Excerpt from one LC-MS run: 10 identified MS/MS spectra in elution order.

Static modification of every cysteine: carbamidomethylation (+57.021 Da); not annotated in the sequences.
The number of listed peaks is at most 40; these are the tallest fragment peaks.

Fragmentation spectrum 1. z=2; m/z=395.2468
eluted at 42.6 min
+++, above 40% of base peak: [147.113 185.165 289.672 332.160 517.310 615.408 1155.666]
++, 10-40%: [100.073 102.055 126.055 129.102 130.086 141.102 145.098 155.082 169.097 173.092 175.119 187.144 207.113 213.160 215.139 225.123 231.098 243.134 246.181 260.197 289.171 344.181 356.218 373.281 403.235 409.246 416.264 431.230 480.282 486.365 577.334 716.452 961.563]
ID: LVPAYVK
Confidence: 0.99
Chemical formula: C39H64N8O9
Theoretical neutral mass: 788.4796 Da
Precursor error: -0.7 ppm
Bonds covered: 5 of 6
Observed mass: 788.479 Da
Stretches of unproven order: L1-V2
Peak annotations: 129.102 [y1-H2O]; 130.086 [y1-NH3]; 147.113 [y1]; 185.165 [a2]; 213.160 [b2]; 246.181 [y2]; 289.171 [y5^2+]; 332.160 [int PAY]; 409.246 [y3]; 431.230 [int VPAY]; 480.282 [y4]; 577.334 [y5]

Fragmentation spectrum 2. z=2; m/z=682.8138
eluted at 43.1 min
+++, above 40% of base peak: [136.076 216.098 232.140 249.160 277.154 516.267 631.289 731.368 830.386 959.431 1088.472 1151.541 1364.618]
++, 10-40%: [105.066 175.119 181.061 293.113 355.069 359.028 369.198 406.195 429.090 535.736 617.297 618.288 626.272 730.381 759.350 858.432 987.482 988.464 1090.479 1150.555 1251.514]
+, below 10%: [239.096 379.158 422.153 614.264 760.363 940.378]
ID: LYEEAQDFHGR
Confidence: 0.99
Chemical formula: C60H85N17O20
Theoretical neutral mass: 1363.6157 Da
Precursor error: -1.9 ppm
Bonds covered: 10 of 10
Protein's organism: Drosophila melanogaster
Observed mass: 1363.613 Da
Stretches of unproven order: none
Peak annotations: 136.076 [imm. Y]; 175.119 [y1]; 232.140 [y2]; 249.160 [a2]; 277.154 [b2]; 293.113 [int YE]; 369.198 [y3]; 406.195 [b3]; 422.153 [int YEE]; 516.267 [y4]; 535.736 [y9-H2O^2+]; 614.264 [y5-NH3]; 626.272 [y10^2+]; 631.289 [y5]; 759.350 [y6]; 830.386 [y7]; 959.431 [y8]; 1088.472 [y9]; 1364.618 [prec]

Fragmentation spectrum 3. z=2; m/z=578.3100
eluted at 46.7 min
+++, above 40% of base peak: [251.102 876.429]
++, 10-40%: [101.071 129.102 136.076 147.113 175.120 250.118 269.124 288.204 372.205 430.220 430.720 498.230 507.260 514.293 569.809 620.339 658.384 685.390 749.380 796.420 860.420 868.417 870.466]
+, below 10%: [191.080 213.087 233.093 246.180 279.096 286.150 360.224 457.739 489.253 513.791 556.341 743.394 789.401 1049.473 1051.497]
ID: ERPDLQELR
Confidence: 0.99
Chemical formula: C48H82N16O17
Theoretical neutral mass: 1154.6044 Da
Precursor error: +0.9 ppm
Bonds covered: 5 of 8
Protein's organism: Drosophila melanogaster
Observed mass: 1154.605 Da
Stretches of unproven order: P3-D4, L5-E7
Peak annotations: 101.071 [imm. Q]; 175.120 [y1]; 269.124 [b2-NH3]; 286.150 [b2]; 288.204 [y2]; 498.230 [b4]; 513.791 [y8^2+]; 658.384 [y5]; 868.417 [b7]; 870.466 [y7]

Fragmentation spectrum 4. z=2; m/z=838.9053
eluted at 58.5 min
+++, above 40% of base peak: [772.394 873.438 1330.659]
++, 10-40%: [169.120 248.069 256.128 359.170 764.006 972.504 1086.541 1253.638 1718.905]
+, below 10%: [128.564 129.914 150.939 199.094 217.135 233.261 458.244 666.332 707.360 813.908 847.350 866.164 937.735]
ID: SCVPFNVTPGSEQVR
Confidence: 0.90
Chemical formula: C71H113N21O24S
Theoretical neutral mass: 1675.7988 Da
Precursor error: -1.6 ppm
Bonds covered: 6 of 14
Protein's organism: Drosophila melanogaster
Observed mass: 1675.796 Da
Stretches of unproven order: S1-C2, P4-F5, P9-R15
Peak annotations: 248.069 [b2]; 256.128 [int TPG]; 359.170 [int PFN]; 772.394 [y7]; 873.438 [y8]; 972.504 [y9]; 1086.541 [y10]; 1330.659 [y12]

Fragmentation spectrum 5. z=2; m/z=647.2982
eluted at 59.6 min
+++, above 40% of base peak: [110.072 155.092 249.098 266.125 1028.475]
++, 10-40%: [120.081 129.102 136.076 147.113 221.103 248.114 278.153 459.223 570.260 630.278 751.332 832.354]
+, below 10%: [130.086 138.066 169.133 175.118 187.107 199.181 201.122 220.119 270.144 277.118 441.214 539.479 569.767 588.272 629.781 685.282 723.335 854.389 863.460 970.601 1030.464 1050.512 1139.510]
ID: HQPVFDEYMK
Confidence: 0.99
Chemical formula: C59H84N14O17S
Theoretical neutral mass: 1292.5860 Da
Precursor error: -3.2 ppm
Bonds covered: 7 of 9
Protein's organism: Drosophila melanogaster
Observed mass: 1292.582 Da
Stretches of unproven order: H1-Q2, P3-V4
Peak annotations: 110.072 [imm. H]; 120.081 [imm. F]; 129.102 [y1-H2O]; 130.086 [y1-NH3]; 136.076 [imm. Y]; 147.113 [y1]; 248.114 [b2-H2O]; 249.098 [b2-NH3]; 266.125 [b2]; 278.153 [y2]; 441.214 [y3]; 459.223 [int PVFD]; 569.767 [y9-H2O^2+]; 570.260 [y4]; 685.282 [y5]; 751.332 [int PVFDEY]; 832.354 [y6]; 1028.475 [y8]; 1139.510 [y9-NH3]

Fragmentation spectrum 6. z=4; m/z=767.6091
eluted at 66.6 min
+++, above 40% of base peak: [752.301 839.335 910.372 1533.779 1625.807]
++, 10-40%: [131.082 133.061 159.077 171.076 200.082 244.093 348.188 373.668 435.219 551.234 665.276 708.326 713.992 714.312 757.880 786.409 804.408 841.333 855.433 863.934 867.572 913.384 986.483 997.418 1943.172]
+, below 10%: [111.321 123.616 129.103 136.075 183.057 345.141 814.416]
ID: DQKETDMLLSHTLLTQDTSASSDDSGGSK
Confidence: 0.90
Chemical formula: C123H203N35O54S
Theoretical neutral mass: 3066.3935 Da
Precursor error: +4.5 ppm
Bonds covered: 10 of 28
Protein's organism: Drosophila melanogaster
Observed mass: 3066.407 Da
Stretches of unproven order: D1-Q2, K3-L14, Q16-T18, G26-K29
Peak annotations: 129.103 [y1-H2O]; 131.082 [int SA-CO]; 159.077 [int SA]; 244.093 [b2]; 345.141 [int TQD]; 348.188 [y4]; 435.219 [y5]; 665.276 [y7]; 752.301 [y8]; 804.408 [b14-H2O^2+]; 839.335 [y9]; 855.433 [b15-NH3^2+]; 863.934 [b15^2+]; 910.372 [y10]; 997.418 [y11]; 1625.807 [b14]

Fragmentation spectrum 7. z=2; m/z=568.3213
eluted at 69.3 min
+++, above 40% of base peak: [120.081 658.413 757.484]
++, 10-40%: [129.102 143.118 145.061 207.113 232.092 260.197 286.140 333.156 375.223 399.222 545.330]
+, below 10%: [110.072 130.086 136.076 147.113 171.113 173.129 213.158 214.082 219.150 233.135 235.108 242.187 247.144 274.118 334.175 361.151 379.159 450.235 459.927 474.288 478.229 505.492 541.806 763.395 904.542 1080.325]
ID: SGSFVIAVDLK
Confidence: 0.99
Chemical formula: C52H86N12O16
Theoretical neutral mass: 1134.6285 Da
Precursor error: -0.4 ppm
Bonds covered: 9 of 10
Observed mass: 1134.628 Da
Stretches of unproven order: S1-G2
Peak annotations: 120.081 [imm. F]; 129.102 [y1-H2O]; 130.086 [y1-NH3]; 143.118 [int AV-CO]; 145.061 [b2]; 147.113 [y1]; 171.113 [int AV]; 207.113 [int SF-CO]; 213.158 [int VI]; 214.082 [b3-H2O]; 219.150 [int FV-CO]; 232.092 [b3]; 235.108 [int SF]; 242.187 [y2-H2O]; 247.144 [int FV]; 260.197 [y2]; 286.140 [int AVD]; 334.175 [int SFV]; 361.151 [b4-H2O]; 375.223 [y3]; 379.159 [b4]; 399.222 [int IAVD]; 450.235 [a5]; 474.288 [y4]; 478.229 [b5]; 545.330 [y5]; 658.413 [y6]; 757.484 [y7]; 904.542 [y8]

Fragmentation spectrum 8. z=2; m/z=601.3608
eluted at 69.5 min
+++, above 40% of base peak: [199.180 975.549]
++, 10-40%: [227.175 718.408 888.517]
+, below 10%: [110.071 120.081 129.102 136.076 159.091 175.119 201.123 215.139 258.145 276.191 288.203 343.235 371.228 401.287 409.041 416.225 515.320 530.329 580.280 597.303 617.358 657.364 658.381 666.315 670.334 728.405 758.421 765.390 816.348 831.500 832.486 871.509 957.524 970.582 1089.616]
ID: LISGLTSELIR
Confidence: 0.99
Chemical formula: C53H96N14O17
Theoretical neutral mass: 1200.7078 Da
Precursor error: -0.6 ppm
Bonds covered: 9 of 10
Observed mass: 1200.707 Da
Stretches of unproven order: none
Peak annotations: 175.119 [y1]; 199.180 [a2]; 201.123 [int IS]; 215.139 [int LT]; 227.175 [b2]; 258.145 [int ISG]; 288.203 [y2]; 343.235 [a4]; 371.228 [b4]; 401.287 [y3]; 530.329 [y4]; 617.358 [y5]; 718.408 [y6]; 831.500 [y7]; 888.517 [y8]; 975.549 [y9]

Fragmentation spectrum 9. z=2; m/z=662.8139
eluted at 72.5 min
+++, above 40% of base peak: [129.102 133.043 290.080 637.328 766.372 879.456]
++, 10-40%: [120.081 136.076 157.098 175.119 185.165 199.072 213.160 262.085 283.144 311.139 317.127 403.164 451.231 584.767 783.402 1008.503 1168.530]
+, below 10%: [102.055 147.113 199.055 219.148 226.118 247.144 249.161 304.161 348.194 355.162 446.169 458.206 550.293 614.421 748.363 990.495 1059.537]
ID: GVCELESVFER
Confidence: 0.99
Chemical formula: C56H89N15O20S
Theoretical neutral mass: 1323.6129 Da
Precursor error: +0.3 ppm
Bonds covered: 9 of 10
Protein's organism: Drosophila melanogaster
Observed mass: 1323.613 Da
Stretches of unproven order: G1-V2
Peak annotations: 102.055 [imm. E]; 120.081 [imm. F]; 129.102 [a2]; 133.043 [imm. C(cam)]; 157.098 [b2]; 175.119 [y1]; 219.148 [int VF-CO]; 247.144 [int VF]; 262.085 [int CE-CO]; 290.080 [int CE]; 304.161 [y2]; 317.127 [b3]; 403.164 [int CEL]; 446.169 [b4]; 451.231 [y3]; 550.293 [y4]; 584.767 [y9^2+]; 637.328 [y5]; 748.363 [y6-H2O]; 766.372 [y6]; 879.456 [y7]; 990.495 [y8-H2O]; 1008.503 [y8]; 1168.530 [y9]

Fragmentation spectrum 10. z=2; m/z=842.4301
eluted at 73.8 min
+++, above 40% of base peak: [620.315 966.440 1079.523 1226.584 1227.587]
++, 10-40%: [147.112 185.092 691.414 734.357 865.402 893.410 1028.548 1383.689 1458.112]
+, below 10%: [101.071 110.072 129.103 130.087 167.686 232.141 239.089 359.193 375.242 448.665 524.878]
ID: TTVGVFITMNPGYAGR
Confidence: 0.99
Chemical formula: C75H118N20O22S
Theoretical neutral mass: 1682.8450 Da
Precursor error: +0.4 ppm
Bonds covered: 8 of 15
Protein's organism: Drosophila melanogaster
Observed mass: 1682.846 Da
Stretches of unproven order: T1-G4, P11-A14, G15-R16
Peak annotations: 185.092 [b2-H2O]; 232.141 [y2]; 359.193 [b4]; 620.315 [y6]; 734.357 [y7]; 865.402 [y8]; 966.440 [y9]; 1079.523 [y10]; 1226.584 [y11]; 1227.587 [y11 M+1]

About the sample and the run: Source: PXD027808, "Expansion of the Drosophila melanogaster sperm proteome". Organism of origin: Drosophila melanogaster. Sample details: strain: w1118; material: sperm from seminal vesicles; time: 7 days old; medium: cornmeal medium. Protein cleavage by trypsin. Mass spectrometer used: Q Exactive.